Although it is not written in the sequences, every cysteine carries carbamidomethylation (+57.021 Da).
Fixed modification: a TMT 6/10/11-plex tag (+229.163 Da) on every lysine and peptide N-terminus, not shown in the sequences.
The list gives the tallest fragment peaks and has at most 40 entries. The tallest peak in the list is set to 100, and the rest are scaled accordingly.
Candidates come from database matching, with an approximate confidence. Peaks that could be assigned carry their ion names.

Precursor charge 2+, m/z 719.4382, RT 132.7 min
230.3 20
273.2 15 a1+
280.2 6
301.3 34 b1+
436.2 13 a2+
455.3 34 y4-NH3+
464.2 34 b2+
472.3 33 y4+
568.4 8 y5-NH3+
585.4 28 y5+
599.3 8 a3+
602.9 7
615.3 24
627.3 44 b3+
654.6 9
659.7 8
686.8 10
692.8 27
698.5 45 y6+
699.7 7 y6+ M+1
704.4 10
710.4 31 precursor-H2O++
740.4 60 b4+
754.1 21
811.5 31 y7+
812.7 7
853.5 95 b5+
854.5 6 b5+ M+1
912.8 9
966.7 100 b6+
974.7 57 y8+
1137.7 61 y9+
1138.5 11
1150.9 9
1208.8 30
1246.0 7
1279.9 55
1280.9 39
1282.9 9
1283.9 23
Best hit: AYYLILPSIR [99%]
Molecular formula: C67[13C]4H113N14[15N]O16 | Theoretical neutral mass: 1436.8594 Da | Precursor error: +1.7 ppm | Explained intensity: 68% | Bonds covered: 6 of 9 | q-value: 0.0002 | Protein: F-box domain-containing protein (PAPYR_180, A0ABQ8UV29) | Position in protein: 670-679 | Protein's organism: Paratrimastix pyriformis | Measured neutral mass: 1436.862 Da | Order not shown by the fragments: P7-R10

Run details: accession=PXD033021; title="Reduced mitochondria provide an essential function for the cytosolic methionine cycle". Species of origin: Paratrimastix pyriformis. Experimental condition: material: cells; tmt channels: differential centrifugation subcellular fractions (LOPIT). Enzymatic digestion was performed using trypsin. Instrument used: Orbitrap Fusion. Fragmentation used: CID. Fragment masses are of low resolution, good to about 0.5 m/z.